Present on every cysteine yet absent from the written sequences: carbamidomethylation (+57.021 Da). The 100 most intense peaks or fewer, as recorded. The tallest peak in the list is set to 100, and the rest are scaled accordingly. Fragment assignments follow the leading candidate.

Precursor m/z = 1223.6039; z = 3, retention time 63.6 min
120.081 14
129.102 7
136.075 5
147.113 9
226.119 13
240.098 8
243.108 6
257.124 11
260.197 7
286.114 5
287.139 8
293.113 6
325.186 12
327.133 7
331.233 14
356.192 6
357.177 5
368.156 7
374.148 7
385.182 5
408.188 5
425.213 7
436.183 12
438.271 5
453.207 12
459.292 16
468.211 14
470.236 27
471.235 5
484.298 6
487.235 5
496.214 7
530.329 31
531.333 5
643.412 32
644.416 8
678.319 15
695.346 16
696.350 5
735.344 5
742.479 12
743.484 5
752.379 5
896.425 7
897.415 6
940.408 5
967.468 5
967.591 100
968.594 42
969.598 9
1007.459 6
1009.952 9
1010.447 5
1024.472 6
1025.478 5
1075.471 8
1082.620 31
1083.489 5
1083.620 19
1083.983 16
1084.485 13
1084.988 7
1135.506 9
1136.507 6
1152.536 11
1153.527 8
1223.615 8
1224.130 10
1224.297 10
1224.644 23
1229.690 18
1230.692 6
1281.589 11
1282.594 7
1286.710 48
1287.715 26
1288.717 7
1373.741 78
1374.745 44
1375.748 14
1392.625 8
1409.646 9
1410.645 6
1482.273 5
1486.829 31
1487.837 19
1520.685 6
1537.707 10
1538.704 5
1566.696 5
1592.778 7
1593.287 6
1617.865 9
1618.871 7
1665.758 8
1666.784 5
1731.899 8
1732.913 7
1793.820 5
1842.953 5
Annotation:
- immonium F, 120.081
- y1-H2O, 129.102
- y1, 147.113
- int(PQ), 226.119
- int(QN), 243.108
- int(QQ), 257.124
- y2, 260.197
- int(GNN), 286.114
- int(PQV), 325.186
- y3, 331.233
- b4, 356.192
- int(QQQ), 385.182
- int(PQVL), 438.271
- b5-NH3, 453.207
- y4, 459.292
- b5, 470.236
- b5 13C, 471.235
- y9++, 484.298
- y5, 530.329
- y5 13C, 531.333
- y6, 643.412
- y6 13C, 644.416
- b7-NH3, 678.319
- b7, 695.346
- b7 13C, 696.350
- b8-NH3, 735.344
- y7, 742.479
- y7 13C, 743.484
- b10, 896.425
- y9, 967.591
- y9 13C, 968.594
- y9 13C2, 969.598
- b11-NH3, 1007.459
- b11, 1024.472
- b11 13C, 1025.478
- y10, 1082.620
- y10 13C, 1083.620
- b12-NH3, 1135.506
- b12-NH3 13C, 1136.507
- b12, 1152.536
- y11, 1229.690
- y11 13C, 1230.692
- b13, 1281.589
- b13 13C, 1282.594
- y12, 1286.710
- y12 13C, 1287.715
- y12 13C2, 1288.717
- y13, 1373.741
- y13 13C, 1374.745
- y13 13C2, 1375.748
- b14-NH3, 1392.625
- b14, 1409.646
- b14 13C, 1410.645
- y14, 1486.829
- y14 13C, 1487.837
- b15-NH3, 1520.685
- b15, 1537.707
- b15 13C, 1538.704
- b16, 1665.758
- b17, 1793.820
Ranked matches:
* LAGNNPQGGSQQQ[+0.9840]QQQQQNM[+15.9949]LSGFDPQVLAQALK | uncertain, 50%
* LAGNNPQGGSQQQQ[+0.9840]QQQQNM[+15.9949]LSGFDPQVLAQALK | outside chance, 30%
* none of these | outside chance, 20%
The site of the modification is ambiguous.

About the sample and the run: The study tests bulk oilseed protein isolates from rapeseed, cottonseed and soybean as cheap replacements for recombinant albumin in serum-free media for bovine muscle stem cells. The isolates were characterized by shotgun proteomics to relate their protein composition to their function in culture. Conditions of this sample: organism: Brassica napus; material: rapeseed protein isolate; extract: alkaline extraction, acid precipitation, soluble at pH 7.2, ultrafiltration 3 kDa. The protein sample was treated with trypsin for digestion. How were the spectra acquired? On Orbitrap Exploris 480, using HCD.